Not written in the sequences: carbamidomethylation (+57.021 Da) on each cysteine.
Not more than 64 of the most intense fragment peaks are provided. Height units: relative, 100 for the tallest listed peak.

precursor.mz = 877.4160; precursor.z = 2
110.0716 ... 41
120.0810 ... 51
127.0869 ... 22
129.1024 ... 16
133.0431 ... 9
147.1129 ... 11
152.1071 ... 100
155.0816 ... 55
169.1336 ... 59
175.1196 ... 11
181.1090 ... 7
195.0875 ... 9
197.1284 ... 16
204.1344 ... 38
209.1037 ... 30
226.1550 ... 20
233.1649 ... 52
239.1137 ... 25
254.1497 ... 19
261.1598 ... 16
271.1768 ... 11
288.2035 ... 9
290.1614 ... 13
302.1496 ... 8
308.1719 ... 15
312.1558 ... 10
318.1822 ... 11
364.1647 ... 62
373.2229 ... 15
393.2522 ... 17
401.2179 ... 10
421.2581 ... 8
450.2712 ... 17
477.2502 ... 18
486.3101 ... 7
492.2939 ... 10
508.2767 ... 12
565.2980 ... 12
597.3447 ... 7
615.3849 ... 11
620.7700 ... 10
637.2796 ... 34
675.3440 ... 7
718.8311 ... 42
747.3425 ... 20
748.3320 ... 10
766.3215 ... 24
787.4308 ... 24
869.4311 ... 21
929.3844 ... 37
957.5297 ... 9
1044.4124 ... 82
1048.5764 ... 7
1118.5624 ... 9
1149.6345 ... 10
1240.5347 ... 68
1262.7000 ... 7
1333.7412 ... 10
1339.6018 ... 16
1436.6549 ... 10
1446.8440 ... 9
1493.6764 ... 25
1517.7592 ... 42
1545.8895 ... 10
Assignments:
* 147.1129 = y1
* 204.1344 = y2
* 364.1647 = y3
* 477.2502 = y4
* 637.2796 = y5
* 766.3215 = y6
* 929.3844 = y7
* 1044.4124 = y8
* 1240.5347 = y9
* 620.7700 = y9 2+
* 1339.6018 = y10
* 1436.6549 = y11
* 718.8311 = y11 2+
* 1493.6764 = y12
* 747.3425 = y12 2+
* 261.1598 = b2
* 318.1822 = b3
* 129.1024 = y1-H2O
* 233.1649 = a2
* 127.0869 = internal GP-CO
* 155.0816 = internal GP
* 169.1336 = internal PV-CO
* 197.1284 = internal PV
* 254.1497 = internal GPV
* 302.1496 = internal FGP
* 312.1558 = internal K(+68.03)D
* 393.2522 = internal PVK(+68.03)
* 401.2179 = internal FGPV
* 450.2712 = internal GPVK(+68.03)
* 508.2767 = internal PVK(+68.03)D
* 120.0810 = imm. F
* 133.0431 = imm. C(cam)
Best match: IFGPVK(+68.03)DYECLCGK
Reliability: near certain, 99%
Intensity explained: 63%
Cleavages seen: 12 of 13
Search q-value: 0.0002
Protein: DNA-directed RNA polymerase subunit beta' (rpoC, P0A8T8)
Species: Escherichia coli
Precursor neutral mass: 1752.817 Da
Order not fixed by the main ion series: I1-F2

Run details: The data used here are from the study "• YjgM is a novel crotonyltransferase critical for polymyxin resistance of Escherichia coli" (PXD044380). Sample species: Escherichia coli. Digest: trypsin. Mass spectrometer: Q Exactive. Fragmentation method: HCD.